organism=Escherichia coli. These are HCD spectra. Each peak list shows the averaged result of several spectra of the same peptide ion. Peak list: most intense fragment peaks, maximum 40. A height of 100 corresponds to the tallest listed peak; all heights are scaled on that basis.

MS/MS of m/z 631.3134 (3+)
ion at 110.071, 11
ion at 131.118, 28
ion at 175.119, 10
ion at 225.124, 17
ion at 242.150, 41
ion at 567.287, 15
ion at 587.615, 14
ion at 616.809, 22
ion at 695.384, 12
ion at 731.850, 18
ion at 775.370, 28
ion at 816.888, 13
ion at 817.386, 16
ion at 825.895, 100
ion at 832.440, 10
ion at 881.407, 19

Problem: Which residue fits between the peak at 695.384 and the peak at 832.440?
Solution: Delta = 137.056; match: histidine (H) (residue mass 137.059).

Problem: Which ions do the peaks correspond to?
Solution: 175.119 is y1 +R | 567.287 is y4 +YQT | 695.384 is y5 +K | 832.440 is y6 +H | 616.809 is y10^2 | 731.850 is y12^2 +TE | 775.370 is y13^2 +S | 825.895 is y14^2 +T | 242.150 is b2 +IQ | 816.888 is y14-H2O^2 | 817.386 is y14-NH3^2 | 881.407 is y15-NH3^2 | 225.124 is b2-NH3 | 110.071 is imm(H)

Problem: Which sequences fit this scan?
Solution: IQTSTETGNQHKYQTR
P(correct): 0.99

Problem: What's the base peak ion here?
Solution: That's y14^2 at m/z 825.895, in other words the last 14 residues (TSTETGNQHKYQTR), charge 2+.

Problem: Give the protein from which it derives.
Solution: TraT complement resistance protein (traT, P13979), residues 198 to 213.

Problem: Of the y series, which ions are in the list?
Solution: y1, y4, y5, y6, y10, y12, y13 and y14.